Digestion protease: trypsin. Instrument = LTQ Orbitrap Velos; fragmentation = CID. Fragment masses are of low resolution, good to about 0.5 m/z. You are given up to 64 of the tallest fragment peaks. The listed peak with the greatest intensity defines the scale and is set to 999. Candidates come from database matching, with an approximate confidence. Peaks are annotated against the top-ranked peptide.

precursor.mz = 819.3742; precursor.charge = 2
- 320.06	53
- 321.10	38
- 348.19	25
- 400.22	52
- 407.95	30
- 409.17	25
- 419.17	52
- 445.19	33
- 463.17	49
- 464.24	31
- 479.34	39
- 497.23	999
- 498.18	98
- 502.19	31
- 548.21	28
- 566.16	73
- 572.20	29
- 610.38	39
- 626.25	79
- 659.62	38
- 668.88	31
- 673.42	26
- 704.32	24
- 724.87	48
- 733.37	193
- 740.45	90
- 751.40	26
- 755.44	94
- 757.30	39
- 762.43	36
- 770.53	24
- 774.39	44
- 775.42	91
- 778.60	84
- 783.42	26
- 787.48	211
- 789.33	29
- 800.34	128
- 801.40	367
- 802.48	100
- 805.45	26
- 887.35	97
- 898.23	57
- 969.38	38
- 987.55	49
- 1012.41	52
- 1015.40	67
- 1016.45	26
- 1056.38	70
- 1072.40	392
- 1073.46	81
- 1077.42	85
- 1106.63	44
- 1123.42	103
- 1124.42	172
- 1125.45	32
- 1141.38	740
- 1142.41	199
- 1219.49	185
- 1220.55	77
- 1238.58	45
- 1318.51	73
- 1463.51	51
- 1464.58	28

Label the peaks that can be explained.
400.22 = y4, 497.23 = y5, 498.18 = y5 M+1, 548.21 = b5-H2O, 566.16 = b5, 626.25 = y6, 733.37 = y13(2+) or b7-H2O, 740.45 = y7, 751.40 = b7, 887.35 = y8, 898.23 = b8, 1012.41 = b9, 1015.40 = y9, 1016.45 = y9 M+1, 1072.40 = y10, 1073.46 = y10 M+1, 1123.42 = b10-H2O, 1124.42 = b10-NH3, 1125.45 = b10-NH3 M+1, 1141.38 = b10, 1142.41 = b10 M+1, 1238.58 = b11, 1318.51 = b12-NH3, 1463.51 = b14, 1464.58 = b14 M+1

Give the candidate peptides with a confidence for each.
TAMVYGQM(ox)NEPPGAR [very likely, 95%]

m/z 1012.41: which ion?
m/z 1012.41 represents b9, namely the first 9 residues (TAMVYGQMN), charge 1+.

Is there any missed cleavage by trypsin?
There are none.

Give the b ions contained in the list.
b5, b7, b8, b9, b10, b11 and b14.